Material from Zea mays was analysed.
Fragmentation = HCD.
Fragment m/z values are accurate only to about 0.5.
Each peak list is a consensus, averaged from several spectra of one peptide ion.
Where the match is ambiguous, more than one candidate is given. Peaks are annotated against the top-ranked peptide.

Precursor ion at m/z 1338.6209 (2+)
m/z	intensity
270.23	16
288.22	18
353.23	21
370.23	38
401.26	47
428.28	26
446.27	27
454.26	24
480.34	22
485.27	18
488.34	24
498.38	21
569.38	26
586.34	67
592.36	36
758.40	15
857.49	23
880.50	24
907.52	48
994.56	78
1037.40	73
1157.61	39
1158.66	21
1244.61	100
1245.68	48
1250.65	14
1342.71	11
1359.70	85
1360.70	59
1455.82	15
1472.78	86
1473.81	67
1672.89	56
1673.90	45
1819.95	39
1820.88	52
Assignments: 592.36: y5; 907.52: y8; 994.56: y9; 1157.61: y10; 1244.61: y11; 1359.70: y12; 1472.78: y13; 1672.89: y15; 1819.95: y16; 1037.40: y19++; 446.27: b5; 758.40: b9; 857.49: b10; 1342.71: y12-NH3; 1250.65: y24-H2O++; 428.28: b5-H2O; 586.34: b7-H2O; 1158.66: y10 M+1; 1245.68: y11 M+1; 1360.70: y12 M+1; 1473.81: y13 M+1; 1673.90: y15 M+1; 1820.88: y16 M+1
Putative peptide: TGAESSAPGVFSILDSYSGEELNSMK
Confidence: very likely, 90%
Competing matches: none found
Modified residues: none
Formula: C114H178N28O44S